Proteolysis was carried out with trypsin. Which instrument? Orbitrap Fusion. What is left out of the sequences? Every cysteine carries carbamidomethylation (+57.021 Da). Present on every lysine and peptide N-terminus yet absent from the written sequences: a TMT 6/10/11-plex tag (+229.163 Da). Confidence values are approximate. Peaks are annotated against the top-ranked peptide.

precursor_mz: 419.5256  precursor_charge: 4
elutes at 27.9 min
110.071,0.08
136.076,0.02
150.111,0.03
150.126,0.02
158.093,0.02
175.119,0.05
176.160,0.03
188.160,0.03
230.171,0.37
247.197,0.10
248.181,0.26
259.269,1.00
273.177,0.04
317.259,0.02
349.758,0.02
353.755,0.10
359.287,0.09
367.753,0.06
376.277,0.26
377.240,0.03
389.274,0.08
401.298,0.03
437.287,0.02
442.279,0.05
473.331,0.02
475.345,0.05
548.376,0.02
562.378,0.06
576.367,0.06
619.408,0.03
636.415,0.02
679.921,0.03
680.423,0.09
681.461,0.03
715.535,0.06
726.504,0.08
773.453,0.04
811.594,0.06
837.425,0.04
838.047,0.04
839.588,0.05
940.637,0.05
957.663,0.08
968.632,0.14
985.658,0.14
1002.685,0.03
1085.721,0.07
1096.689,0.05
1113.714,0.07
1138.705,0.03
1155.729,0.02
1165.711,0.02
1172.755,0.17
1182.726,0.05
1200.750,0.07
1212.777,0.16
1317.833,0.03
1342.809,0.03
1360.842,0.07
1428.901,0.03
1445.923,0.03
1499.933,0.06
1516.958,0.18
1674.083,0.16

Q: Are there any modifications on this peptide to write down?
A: Modifications to report: none.

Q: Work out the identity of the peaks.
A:
376.277,y1 +K
475.345,y2 +V
562.378,y3 +S
985.658,b4
1113.714,b5 +Q
1200.750,b6 +S
273.177,y3-NH3(2+)
636.415,y7-H2O(2+)
726.504,b2-NH3
839.588,b3-NH3
968.632,b4-NH3
1096.689,b5-NH3
715.535,a2
957.663,a4
1085.721,a5
1172.755,a6
838.047,prec(2+)
230.171,cleaved tag

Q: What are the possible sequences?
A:
1) RKIEQSVK (prob. 0.95)

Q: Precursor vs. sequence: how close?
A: theoretical_mz=419.5263; error=-1.7 ppm.

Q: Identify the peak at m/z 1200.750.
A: The m/z 1200.750 peak is b6, meaning the first 6 residues (RKIEQS), charge 1+.

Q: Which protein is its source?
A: Uncharacterized protein YdcI (ydcI, O31489), residues 90 to 97.